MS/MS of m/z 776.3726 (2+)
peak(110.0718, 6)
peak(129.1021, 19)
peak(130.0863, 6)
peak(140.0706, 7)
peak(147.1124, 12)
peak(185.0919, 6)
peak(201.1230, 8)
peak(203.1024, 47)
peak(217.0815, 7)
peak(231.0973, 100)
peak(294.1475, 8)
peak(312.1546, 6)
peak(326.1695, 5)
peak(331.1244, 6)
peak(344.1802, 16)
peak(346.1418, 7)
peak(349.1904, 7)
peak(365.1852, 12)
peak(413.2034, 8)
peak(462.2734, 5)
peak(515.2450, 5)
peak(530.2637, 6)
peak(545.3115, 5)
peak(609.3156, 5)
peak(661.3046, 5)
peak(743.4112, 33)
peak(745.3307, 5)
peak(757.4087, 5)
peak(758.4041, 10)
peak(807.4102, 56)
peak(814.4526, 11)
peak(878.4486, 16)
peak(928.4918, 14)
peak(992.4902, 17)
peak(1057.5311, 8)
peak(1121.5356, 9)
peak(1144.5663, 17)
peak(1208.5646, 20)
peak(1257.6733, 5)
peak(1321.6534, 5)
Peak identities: b2 = 231.10 | y7 = 807.41 | a2 = 203.10 | y7-CH4SO = 743.41 | y11 = 1208.56 | y1-H2O = 129.10 | y11-CH4SO = 1144.57 | y9 = 992.49 | b3 = 344.18 | y8 = 878.45 | y9-CH4SO = 928.49 | y3 = 365.19 | y1 = 147.11 | y8-CH4SO = 814.45 | y10 = 1121.54 | internal LS = 201.12 | y10-CH4SO = 1057.53 | y2 = 294.15 | b4-H2O = 413.20 | internal SE = 217.08 | internal SEN = 331.12 | y1-NH3 = 130.09 | y5 = 609.32 | b7 = 745.33 | y5-CH4SO = 545.31 | b3-H2O = 326.17 | internal PTMIAM(+15.99) = 661.30 | y12 = 1321.65
Suggested sequence: TELSENAPTMIAM(+15.99)K
Probability correct: 50%
Close rivals: TELSENAPTM(+15.99)IAMK (prob. 45%)

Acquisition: Peptides were produced with trypsin as the protease. The instrument in this experiment was Q Exactive.